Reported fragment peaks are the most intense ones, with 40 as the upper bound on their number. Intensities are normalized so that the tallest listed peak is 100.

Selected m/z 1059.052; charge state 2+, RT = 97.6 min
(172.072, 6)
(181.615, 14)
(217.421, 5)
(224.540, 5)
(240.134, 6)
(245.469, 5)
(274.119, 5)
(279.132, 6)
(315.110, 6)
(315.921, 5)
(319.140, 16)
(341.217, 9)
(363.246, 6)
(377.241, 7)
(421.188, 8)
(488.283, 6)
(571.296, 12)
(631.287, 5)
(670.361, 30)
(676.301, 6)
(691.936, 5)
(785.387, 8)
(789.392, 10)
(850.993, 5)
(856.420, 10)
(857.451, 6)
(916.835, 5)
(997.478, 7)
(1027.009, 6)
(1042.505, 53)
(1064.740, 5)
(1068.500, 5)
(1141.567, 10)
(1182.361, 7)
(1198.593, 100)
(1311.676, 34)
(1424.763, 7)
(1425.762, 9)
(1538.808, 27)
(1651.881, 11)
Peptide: GNFFINLLGVWADVGGGGPAR
How sure: near certain, 99%
Chemical formula: C98H145N27O26
Bond coverage: 13 of 20
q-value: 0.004
Peptide ends: one end was not made by the enzyme
Identified fragments:
571.30	y7
670.36	y8
785.39	y9
856.42	y10
1042.51	y11
1141.57	y12
1198.59	y13
1311.68	y14
1424.76	y15
1538.81	y16
1651.88	y17
172.07	b2
319.14	b3
676.30	b6-NH3
789.39	b7-NH3
341.22	internal INL
488.28	internal FINL
1425.76	y15 isotope

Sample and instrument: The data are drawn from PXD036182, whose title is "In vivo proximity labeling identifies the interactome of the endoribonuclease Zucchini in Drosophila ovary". The sample was obtained from Drosophila melanogaster. Sample details: material: ovary; genotype: transgenic Zucchini-TurboID; treatment: bait: Zucchini-TurboID; extract: streptavidin-enriched biotinylated peptides. The proteins had been digested by trypsin. Instrument and fragmentation method: Orbitrap Eclipse, HCD.